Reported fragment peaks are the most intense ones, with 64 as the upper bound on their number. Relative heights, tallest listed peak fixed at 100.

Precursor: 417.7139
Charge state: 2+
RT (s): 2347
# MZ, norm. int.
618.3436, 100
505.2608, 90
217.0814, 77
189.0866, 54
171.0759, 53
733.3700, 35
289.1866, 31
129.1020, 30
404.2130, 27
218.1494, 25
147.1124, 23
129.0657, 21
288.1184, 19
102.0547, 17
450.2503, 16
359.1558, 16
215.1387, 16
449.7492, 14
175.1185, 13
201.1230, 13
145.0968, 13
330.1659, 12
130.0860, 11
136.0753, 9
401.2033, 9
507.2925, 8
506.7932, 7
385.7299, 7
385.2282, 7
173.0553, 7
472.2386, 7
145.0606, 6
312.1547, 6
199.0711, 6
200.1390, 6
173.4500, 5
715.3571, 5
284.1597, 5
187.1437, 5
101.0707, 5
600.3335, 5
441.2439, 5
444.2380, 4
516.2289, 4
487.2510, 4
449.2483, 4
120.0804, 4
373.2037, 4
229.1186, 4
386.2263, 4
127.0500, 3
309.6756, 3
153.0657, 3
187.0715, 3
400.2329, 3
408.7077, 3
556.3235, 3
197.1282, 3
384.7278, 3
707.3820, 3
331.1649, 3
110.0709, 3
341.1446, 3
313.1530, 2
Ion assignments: 618.3436 (y6) | 505.2608 (y5) | 217.0814 (b2) | 189.0866 (a2) | 733.3700 (y7) | 289.1866 (y3) | 129.1020 (y1-18) | 404.2130 (y4) | 218.1494 (y2) | 147.1124 (y1) | 288.1184 (int. TDA) | 359.1558 (int. TDAA) | 215.1387 (int. IT) | 201.1230 (y2-17) | 330.1659 (b3) | 130.0860 (y1-17) | 401.2033 (int. ITDA) | 312.1547 (b3-18) | 199.0711 (b2-18) | 200.1390 (y2-18) | 715.3571 (y7-18) | 187.1437 (int. IT-28) | 600.3335 (y6-18) | 487.2510 (y5-18) | 229.1186 (int. DI) | 309.6756 (y6(2+)) | 187.0715 (int. DA) | 408.7077 (precursor-18(2+)) | 197.1282 (int. IT-18)
Rank 1: TDITDAAK (confidence 0.99)
PTMs: none; Calculated monoisotopic mass: 833.4131 Da; Precursor mass error: +0.2 ppm; Precursor neutral mass: 833.413 Da

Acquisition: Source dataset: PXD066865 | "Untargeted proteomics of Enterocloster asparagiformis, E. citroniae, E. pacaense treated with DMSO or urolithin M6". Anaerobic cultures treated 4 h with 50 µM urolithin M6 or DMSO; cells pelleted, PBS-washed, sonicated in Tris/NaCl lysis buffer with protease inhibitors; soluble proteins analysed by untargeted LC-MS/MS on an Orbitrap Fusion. Recorded for this sample: material: cell lysate; treatment: vehicle (DMSO); time: 4 h. Cleaved with trypsin. Instrument: Orbitrap Fusion.